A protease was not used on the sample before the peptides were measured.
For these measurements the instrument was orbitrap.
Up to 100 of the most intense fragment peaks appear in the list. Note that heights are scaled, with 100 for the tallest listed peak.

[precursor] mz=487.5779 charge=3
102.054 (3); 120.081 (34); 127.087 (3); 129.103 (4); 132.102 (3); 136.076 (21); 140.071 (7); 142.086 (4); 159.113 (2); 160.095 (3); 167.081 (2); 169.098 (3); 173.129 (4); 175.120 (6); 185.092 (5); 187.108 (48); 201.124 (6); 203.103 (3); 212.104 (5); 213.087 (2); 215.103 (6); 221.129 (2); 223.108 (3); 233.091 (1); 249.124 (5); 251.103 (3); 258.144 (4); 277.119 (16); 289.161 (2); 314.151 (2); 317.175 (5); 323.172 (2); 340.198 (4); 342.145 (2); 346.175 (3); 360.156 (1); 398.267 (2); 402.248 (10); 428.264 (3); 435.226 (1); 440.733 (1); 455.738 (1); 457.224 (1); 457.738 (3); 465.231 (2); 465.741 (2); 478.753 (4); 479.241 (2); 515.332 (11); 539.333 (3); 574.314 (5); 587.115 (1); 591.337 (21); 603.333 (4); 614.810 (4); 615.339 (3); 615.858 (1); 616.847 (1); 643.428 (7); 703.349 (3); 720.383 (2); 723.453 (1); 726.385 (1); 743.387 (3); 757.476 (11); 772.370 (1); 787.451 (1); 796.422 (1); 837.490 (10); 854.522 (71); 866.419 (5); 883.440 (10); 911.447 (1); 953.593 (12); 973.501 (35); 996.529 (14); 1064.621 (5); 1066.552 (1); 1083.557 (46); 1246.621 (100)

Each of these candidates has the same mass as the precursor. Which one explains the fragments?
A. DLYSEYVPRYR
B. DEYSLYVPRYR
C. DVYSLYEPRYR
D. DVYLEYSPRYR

C.

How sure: 0.99
Fragment annotation:
1246.62 → y9+
187.11 → a2+
1083.56 → y8+
136.08 → imm(Y)
591.34 → y4+
996.53 → y7+
883.44 → y6+
175.12 → y1+
215.10 → b2+
201.12 → int(SL)
866.42 → y6-NH3+
574.31 → y4-NH3+
173.13 → int(SL-CO)
614.81 → y9-H2O++
251.10 → int(YS)
102.05 → imm(E)
703.35 → y5-NH3+
223.11 → int(YS-CO)
720.38 → y5+
360.16 → b3-H2O+
233.09 → int(YS-H2O)